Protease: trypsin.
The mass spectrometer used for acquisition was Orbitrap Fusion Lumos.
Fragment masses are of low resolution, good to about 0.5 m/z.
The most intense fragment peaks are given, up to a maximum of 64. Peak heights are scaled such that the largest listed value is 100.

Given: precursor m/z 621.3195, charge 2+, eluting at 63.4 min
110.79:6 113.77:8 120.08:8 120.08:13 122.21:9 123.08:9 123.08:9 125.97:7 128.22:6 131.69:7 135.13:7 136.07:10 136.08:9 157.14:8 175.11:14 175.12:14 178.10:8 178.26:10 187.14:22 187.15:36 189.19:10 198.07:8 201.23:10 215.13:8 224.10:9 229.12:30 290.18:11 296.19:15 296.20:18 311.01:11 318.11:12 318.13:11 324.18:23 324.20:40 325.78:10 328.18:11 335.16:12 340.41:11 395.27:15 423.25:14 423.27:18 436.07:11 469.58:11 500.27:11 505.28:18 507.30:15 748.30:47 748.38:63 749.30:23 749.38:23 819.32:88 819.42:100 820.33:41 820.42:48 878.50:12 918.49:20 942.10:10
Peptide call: (pyro)-QLVVANEAVC(cam)R
Conf.: 99%
Modifications: cyclisation to pyroglutamate on the N-terminus and carbamidomethylation on C10
Molecular formula: C52H88N16O17S
Mass error: +0.8 ppm
Backbone bonds with an ion: 6 of 10
Matched peaks: 157.14 y1-H2O, 175.11 y1, 296.20 a3, 318.11 y2-NH3 or y5++, 324.20 b3, 335.16 y2, 395.27 a4, 423.27 b4, 505.28 y4, 748.38 y6, 749.30 y6 iso1, 819.42 y7, 820.33 y7 iso1, 918.49 y8